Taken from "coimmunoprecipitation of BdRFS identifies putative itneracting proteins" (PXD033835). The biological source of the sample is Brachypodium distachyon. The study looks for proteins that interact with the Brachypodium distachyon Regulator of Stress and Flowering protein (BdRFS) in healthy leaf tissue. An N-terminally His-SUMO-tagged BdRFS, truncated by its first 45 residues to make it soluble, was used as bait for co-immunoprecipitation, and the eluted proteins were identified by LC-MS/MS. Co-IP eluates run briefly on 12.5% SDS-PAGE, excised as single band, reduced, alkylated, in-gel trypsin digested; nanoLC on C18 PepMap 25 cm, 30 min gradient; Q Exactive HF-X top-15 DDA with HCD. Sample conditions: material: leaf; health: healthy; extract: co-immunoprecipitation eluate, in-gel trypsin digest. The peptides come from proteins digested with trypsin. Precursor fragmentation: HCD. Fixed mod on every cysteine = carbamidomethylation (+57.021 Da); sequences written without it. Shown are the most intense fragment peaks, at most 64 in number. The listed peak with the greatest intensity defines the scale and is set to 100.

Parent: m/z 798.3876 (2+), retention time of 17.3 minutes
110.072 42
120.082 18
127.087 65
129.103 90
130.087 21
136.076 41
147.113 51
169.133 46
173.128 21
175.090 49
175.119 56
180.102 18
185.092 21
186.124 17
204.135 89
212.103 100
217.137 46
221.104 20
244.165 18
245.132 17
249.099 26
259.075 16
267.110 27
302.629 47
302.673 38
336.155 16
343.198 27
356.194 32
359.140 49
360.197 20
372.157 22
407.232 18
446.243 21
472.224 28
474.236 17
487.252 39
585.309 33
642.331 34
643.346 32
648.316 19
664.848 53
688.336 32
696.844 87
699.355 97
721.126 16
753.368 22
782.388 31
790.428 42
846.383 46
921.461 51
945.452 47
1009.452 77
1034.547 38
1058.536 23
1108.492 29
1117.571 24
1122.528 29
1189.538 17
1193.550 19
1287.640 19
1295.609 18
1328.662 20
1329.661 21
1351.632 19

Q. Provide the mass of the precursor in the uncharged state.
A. 1594.761 Da, where the mass equals 2 times (m/z − 1.00728).

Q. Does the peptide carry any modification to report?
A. Yes, it bears oxidation on M8.

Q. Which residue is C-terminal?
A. Arginine, written R.

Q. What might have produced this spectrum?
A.
  LMGTALYM[Oxidation]GGPGAGQR, 0.99

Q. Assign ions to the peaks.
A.
- int GGP, 212.103
- y_8, 699.355
- y_10, 1009.452
- y_1, 175.119
- int M[Oxidation]GGP, 359.140
- y_10-CH4SO, 945.452
- y_9, 846.383
- a_2, 217.137
- imm(Y), 136.076
- y_7, 642.331
- y_6, 585.309
- y_9-CH4SO, 782.388
- y_11, 1122.528
- int GTAL, 343.198
- y_11-CH4SO, 1058.536
- a_5, 446.243
- y_3, 360.197
- y_12, 1193.550
- y_14-CH4SO, 1287.640
- y_14, 1351.632
- b_5, 474.236
- b_2, 245.132

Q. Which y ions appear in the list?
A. y1, y3, y6, y7, y8, y9, y10, y11, y12 and y14.

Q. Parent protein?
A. 6-phosphogluconate dehydrogenase NADP-binding domain-containing protein (LOC100824695, A0A0Q3IVI8), residues 198 to 213.

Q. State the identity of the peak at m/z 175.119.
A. The m/z 175.119 peak is y_1, meaning the last residue (R), charge 1+.